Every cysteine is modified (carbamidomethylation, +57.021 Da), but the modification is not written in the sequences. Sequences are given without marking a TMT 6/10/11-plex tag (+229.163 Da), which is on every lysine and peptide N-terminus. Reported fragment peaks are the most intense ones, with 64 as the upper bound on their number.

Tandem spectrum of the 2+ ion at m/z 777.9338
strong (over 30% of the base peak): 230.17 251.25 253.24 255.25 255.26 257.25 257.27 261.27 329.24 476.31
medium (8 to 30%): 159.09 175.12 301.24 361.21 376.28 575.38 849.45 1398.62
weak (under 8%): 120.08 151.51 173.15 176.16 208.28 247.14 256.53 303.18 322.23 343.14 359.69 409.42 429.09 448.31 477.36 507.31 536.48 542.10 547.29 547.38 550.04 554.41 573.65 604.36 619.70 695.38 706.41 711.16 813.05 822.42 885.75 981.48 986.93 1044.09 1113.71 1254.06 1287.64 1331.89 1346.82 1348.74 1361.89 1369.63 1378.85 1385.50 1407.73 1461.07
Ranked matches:
1. VFVMPGGMMK (confident)
PTMs: only the fixed ones | Molecular formula: C65[13C]8H121N13[15N]2O15S3 | Monoisotopic mass: 1553.8538 Da | Mass error: -0.5 ppm | Intensity explained: 31% | Cleavages seen: 7 of 9 | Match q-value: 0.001 | Measured neutral mass: 1553.853 Da | Order not fixed by the main ion series: P5-G6, G7-M8
Fragment matches: 230.17 tag ion, 476.31 b_2, 329.24 b_1, 849.45 y_6, 301.24 a_1, 575.38 b_3, 376.28 y_1, 120.08 immonium F, 706.41 b_4, 507.31 y_2, 448.31 a_2, 547.38 a_3, 343.14 internal MPGG, 695.38 y_4

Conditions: Source species: Cyprinodon variegatus. Recorded for this sample: run type: fraction series; material: liver; sex: male; TMT mix: 5 ethinyl estradiol 100 ng/L pools and 5 solvent control (DMSO) pools; time: 7 days exposure. Protein digestion was performed with trypsin. Instrument: LTQ Orbitrap Elite.